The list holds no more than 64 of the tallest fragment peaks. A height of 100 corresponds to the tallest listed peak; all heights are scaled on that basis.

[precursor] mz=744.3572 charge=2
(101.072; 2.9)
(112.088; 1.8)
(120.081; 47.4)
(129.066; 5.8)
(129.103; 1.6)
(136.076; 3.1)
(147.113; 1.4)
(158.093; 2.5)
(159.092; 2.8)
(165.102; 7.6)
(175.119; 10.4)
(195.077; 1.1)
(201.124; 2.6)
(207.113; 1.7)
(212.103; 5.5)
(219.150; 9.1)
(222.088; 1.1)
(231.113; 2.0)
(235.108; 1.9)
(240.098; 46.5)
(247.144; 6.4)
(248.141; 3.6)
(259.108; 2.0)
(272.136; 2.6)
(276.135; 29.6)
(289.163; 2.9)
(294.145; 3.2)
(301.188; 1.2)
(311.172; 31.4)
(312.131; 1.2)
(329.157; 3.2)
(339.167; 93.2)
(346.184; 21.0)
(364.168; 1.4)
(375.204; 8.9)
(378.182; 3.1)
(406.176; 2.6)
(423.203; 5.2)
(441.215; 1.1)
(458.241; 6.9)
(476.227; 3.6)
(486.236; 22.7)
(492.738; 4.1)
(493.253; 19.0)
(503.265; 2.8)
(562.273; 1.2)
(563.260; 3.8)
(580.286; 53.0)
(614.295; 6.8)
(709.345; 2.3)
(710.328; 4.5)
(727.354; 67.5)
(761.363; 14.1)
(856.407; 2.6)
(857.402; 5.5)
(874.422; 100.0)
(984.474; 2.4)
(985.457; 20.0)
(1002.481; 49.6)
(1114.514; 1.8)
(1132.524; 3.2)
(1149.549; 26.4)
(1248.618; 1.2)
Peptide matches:
* (-17.03)-QQVFQFFSFGNR - very strong
Chemical formula: C71H94N18O18
Calculated mass: 1486.6993 Da
Error: +0.3 ppm
Share of listed intensity explained: 95%
Cleavages seen: 10 of 11
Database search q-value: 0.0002
Source protein: GRAM domain-containing protein (Tb09.160.5200, Q38EN1)
Position in protein: 243-254
Species: Trypanosoma brucei
Fragment annotation:
101.072  imm. Q
112.088  imm. R-17
120.081  imm. F
158.093  y1-17
175.119  y1
207.113  FS-28 internal
212.103  a2
219.150  VF-28 internal
222.088  b2-18
235.108  FS internal
240.098  b2
247.144  VF internal
248.141  FQ-28 internal
272.136  y2-17
276.135  FQ internal
289.163  y2
311.172  a3
329.157  y3-17
339.167  b3
346.184  y3
375.204  QVF internal
406.176  SFGN internal
423.203  FQF internal
458.241  a4
476.227  y4-17
486.236  b4
492.738  y8-18^2
493.253  y4
503.265  QVFQ internal
562.273  y5-18
563.260  y5-17
580.286  y5
614.295  b5
709.345  y6-18
710.328  y6-17
727.354  y6
761.363  b6
856.407  y7-18
857.402  y7-17
874.422  y7
984.474  y8-18
985.457  y8-17
1002.481  y8
1132.524  y9-17
1149.549  y9
1248.618  y10

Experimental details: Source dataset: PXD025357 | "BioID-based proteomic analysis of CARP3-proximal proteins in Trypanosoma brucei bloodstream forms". The sample was obtained from Trypanosoma brucei. Conditions of this sample: material: cells; time: bloodstream form. Peptides were generated by digestion with trypsin. The spectra were recorded on Q Exactive. Charge deconvolution was applied to those fragments whose charge was readable.